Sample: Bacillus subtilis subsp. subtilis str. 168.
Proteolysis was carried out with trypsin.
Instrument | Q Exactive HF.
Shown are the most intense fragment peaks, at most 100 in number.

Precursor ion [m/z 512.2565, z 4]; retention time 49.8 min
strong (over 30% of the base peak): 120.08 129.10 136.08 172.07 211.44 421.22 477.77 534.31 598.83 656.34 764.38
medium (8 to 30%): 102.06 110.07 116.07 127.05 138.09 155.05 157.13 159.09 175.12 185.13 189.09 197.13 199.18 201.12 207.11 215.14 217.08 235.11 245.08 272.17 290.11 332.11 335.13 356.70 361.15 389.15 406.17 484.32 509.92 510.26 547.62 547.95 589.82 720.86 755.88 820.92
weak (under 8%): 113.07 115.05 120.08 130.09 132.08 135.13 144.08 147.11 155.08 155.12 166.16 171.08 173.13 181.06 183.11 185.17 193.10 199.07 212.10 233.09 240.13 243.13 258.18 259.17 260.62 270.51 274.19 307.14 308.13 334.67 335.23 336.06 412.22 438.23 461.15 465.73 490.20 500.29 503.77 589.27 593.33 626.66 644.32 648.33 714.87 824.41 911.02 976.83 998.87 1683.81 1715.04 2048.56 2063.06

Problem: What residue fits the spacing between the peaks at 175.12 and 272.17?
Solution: The match is proline (P): gap 97.05, residue mass 97.05.

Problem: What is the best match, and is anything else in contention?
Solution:
  GNYAISEDELIEFHRPR - 0.99

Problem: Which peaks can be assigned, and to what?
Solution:
175.12,y1
272.17,y2
356.70,y5 2+
421.22,y6 2+
477.77,y7 2+
534.31,y8 2+
598.83,y9 2+
656.34,y10 2+
720.86,y11 2+
764.38,y12 2+
509.92,y12 3+
820.92,y13 2+
547.62,y13 3+
172.07,b2
335.13,b3
406.17,b4
824.41,y6-NH3
412.22,y6-H2O 2+
589.82,y9-H2O 2+
155.05,b2-NH3
389.15,b4-NH3
589.27,b6-NH3
307.14,a3
157.13,int AI-CO
173.13,int IS-CO
183.11,int IS-H2O
185.13,int AI
189.09,int SE-CO
199.07,int SE-H2O
201.12,int IS
207.11,int YA-CO
215.14,int EL-CO
217.08,int SE
235.11,int YA
243.13,int EL
245.08,int ED
332.11,int SED
461.15,int SEDE
102.06,E immonium
110.07,H immonium
120.08,F immonium
136.08,Y immonium
510.26,y12 3+ iso1